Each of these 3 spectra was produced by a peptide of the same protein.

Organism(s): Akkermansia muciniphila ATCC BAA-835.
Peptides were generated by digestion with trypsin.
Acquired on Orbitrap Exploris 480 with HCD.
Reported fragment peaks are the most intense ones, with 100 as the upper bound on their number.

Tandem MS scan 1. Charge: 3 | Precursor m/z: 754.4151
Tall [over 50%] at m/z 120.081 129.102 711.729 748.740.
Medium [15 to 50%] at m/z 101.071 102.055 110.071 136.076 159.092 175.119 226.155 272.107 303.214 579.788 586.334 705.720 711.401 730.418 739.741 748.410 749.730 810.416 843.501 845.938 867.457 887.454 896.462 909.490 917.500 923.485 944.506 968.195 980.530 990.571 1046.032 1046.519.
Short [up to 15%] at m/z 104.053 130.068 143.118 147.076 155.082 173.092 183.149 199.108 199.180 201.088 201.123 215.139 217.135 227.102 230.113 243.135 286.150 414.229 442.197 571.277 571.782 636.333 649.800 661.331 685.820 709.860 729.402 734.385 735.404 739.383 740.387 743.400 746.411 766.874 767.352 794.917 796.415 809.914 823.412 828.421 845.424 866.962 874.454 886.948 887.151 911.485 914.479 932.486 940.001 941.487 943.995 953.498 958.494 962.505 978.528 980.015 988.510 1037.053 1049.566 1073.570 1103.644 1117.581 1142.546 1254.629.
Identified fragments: y1 +Q at 147.076 | y6 at 730.418 | y7 +L at 843.501 | y8 +F at 990.571 | y9 +L at 1103.644 | y16(2+) at 917.500 | b2 +EA at 201.088 | b8(2+) at 414.229 | b9 +M at 958.494 | b11(2+) +AE at 579.788 | b12(2+) +L at 636.333 | b13(2+) +F at 709.860 | b15(2+) +LN at 823.412 | b17(2+) +SL at 923.485 | b18(2+) +L at 980.015 | y2-17 at 286.150 | b8-17 at 810.416 | b11-17(2+) at 571.277 | b12-17 at 1254.629 | b17-18(2+) at 914.479 | b19-17(2+) at 1049.566 | a1 at 102.055 | a2 at 173.092 | prec-18(3+) at 748.410 | prec-17(3+) at 748.740 | immonium Q at 101.071 | immonium M at 104.053 | immonium F at 120.081 | b11-17(2+) iso1 at 571.782
Rank 1: EAARTAARMAELFLNSLLRQ
Assignment confidence: very strong

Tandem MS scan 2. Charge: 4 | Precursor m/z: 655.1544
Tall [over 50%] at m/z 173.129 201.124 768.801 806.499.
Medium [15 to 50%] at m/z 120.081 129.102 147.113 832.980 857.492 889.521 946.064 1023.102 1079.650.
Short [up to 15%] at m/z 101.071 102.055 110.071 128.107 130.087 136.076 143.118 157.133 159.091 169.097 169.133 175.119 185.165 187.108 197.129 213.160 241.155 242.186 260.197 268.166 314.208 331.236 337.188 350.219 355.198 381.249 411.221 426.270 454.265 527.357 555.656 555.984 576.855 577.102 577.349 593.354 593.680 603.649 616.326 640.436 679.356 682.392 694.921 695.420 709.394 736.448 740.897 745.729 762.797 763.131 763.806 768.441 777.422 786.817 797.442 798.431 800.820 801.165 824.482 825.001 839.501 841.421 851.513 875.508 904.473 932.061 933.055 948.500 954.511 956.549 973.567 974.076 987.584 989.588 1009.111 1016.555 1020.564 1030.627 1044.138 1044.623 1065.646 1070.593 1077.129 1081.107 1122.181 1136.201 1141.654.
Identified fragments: y1 +K at 147.113 | y2 +I at 260.197 | y3 +A at 331.236 | y5 +PV at 527.357 | y6 +I at 640.436 | y9 +AFE at 987.584 | y10 +G at 1044.623 | y11 +P at 1141.654 | y17(2+) at 933.055 | y20(3+) +SVR at 736.448 | y21(3+) +P at 768.801 | y21(4+) at 576.855 | y22(3+) +L at 806.499 | y23(3+) +V at 839.501 | b2 +TV at 201.124 | b3 +L at 314.208 | b16(2+) at 851.513 | b18(2+) +FE at 989.588 | b21(3+) +IPV at 763.131 | b22(3+) +A at 786.817 | b23(3+) +I at 824.482 | y1-18 at 129.102 | y1-17 at 130.087 | y2-18 at 242.186 | a2 at 173.129 | int. SV-18 at 169.097 | int. VP-28 at 169.133 | int. VL-28 at 185.165 | int. SV at 187.108 | int. VP at 197.129 | int. VL at 213.160 | int. PVA at 268.166 | int. IPVA at 381.249 | int. PSVRLE at 682.392 | immonium E at 102.055 | immonium F at 120.081 | y21(4+) iso1 at 577.102 | y21(4+) iso2 at 577.349
Rank 1: TVLPSVRLEIIRVPGAFEIPVAIK
Assignment confidence: very strong

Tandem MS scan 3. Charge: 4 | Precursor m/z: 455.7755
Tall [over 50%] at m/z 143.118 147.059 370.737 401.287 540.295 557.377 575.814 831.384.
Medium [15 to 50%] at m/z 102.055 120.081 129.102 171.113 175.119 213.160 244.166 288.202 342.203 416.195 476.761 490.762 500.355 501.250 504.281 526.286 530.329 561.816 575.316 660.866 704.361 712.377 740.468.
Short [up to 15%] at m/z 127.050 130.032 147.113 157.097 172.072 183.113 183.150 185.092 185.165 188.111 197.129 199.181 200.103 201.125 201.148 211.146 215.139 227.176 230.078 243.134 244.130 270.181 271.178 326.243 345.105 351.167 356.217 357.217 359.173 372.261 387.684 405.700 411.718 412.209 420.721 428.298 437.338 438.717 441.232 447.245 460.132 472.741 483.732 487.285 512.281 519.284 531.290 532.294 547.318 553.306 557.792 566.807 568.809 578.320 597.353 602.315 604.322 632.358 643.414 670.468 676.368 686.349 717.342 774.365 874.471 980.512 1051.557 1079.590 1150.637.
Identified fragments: y1 +R at 175.119 | y2 +L at 288.202 | y3 +I at 401.287 | y3(2+) at 201.148 | y4 +V at 500.355 | y5 +G at 557.377 | y6 +L at 670.468 | b2 +SP at 185.092 | b8(2+) at 441.232 | b9 +V at 980.512 | b9(2+) at 490.762 | b10 +V at 1079.590 | b10(2+) at 540.295 | b11(2+) +A at 575.814 | b12(2+) +L at 632.358 | b13(2+) +G at 660.866 | y2-17 at 271.178 | b10-18(2+) at 531.290 | b11-18(2+) at 566.807 | a2 at 157.097 | int. AVV at 270.181 | int. VIL at 326.243 | immonium E at 102.055
Rank 1: SPEKRPDAVVALGVILR
Assignment confidence: very strong
Probable second peptide in the scan: KDIFAELGLGGDDDKPK (4+), giving y1 at 147.113 | b2 at 244.130 | y2 at 244.166 | b3 at 357.217 | y3 at 372.261 | y4 at 487.285 | b4 at 504.281 | b5 at 575.316 | y5 at 602.315 | b6 at 704.361 | y6 at 717.342 | y7 at 774.365 | y8 at 831.384 | b8 at 874.471

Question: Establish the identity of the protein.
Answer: 6,7-dimethyl-8-ribityllumazine synthase (ribH, B2UNE9).

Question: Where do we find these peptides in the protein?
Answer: TVLPSVRLEIIRVPGAFEIPVAIK (43-66), SPEKRPDAVVALGVILR (72-88), EAARTAARMAELFLNSLLRQ (143-162).

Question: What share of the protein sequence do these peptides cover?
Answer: 61 of its 162 residues (38%).